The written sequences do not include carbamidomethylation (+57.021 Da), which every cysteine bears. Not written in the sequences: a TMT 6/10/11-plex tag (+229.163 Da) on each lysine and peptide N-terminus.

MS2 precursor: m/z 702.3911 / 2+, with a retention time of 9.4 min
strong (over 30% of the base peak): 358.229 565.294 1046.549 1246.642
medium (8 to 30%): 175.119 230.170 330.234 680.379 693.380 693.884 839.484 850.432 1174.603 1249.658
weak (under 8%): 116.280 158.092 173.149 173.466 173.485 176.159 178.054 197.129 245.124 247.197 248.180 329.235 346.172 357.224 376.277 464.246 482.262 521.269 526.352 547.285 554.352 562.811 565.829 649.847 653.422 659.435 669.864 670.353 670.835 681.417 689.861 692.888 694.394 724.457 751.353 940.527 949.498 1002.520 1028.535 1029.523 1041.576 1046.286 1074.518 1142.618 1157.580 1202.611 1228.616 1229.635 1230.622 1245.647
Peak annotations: 175.119 (y1 +R) | 464.246 (y4 +TTS) | 565.294 (y5 +T) | 751.353 (y7 +AD) | 850.432 (y8 +V) | 949.498 (y9 +V) | 1046.549 (y10 +P) | 358.229 (b1 +Q) | 554.352 (b3 +PV) | 653.422 (b4 +V) | 724.457 (b5 +A) | 839.484 (b6 +D) | 940.527 (b7 +T) | 1041.576 (b8 +T) | 1142.618 (b9 +T) | 158.092 (y1-17) | 245.124 (y2-17) | 346.172 (y3-17) | 547.285 (y5-18) | 1028.535 (y10-18) | 1029.523 (y10-17) | 330.234 (a1) | 526.352 (a3) | 693.380 (precursor-18^2+) | 693.884 (precursor-17^2+) | 197.129 (internal PV) | 482.262 (internal PVVAD) | 230.170 (intact tag)
Proposed peptide: QPVVADTTTSR
Probability: 99%
Next best: nothing close
PTMs: only the fixed ones | Monoisotopic mass: 1402.7619 Da | Precursor mass error: +4.1 ppm | Bond coverage: 10 of 10 | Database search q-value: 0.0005 | Protein: ATP-binding cassette half-transporter cadmium sensitive 1 (Cds1, Q6VTH1) | Organism: Chlamydomonas reinhardtii | Precursor neutral mass: 1402.768 Da | Order not fixed by the main ion series: none

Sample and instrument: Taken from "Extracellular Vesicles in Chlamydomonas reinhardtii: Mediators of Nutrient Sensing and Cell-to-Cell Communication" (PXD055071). Derived from Chlamydomonas reinhardtii. Experimental condition: material: extracellular vesicles from culture medium. The protein sample was treated with trypsin for digestion. MS2 spectra: HCD, acquired on Orbitrap Fusion.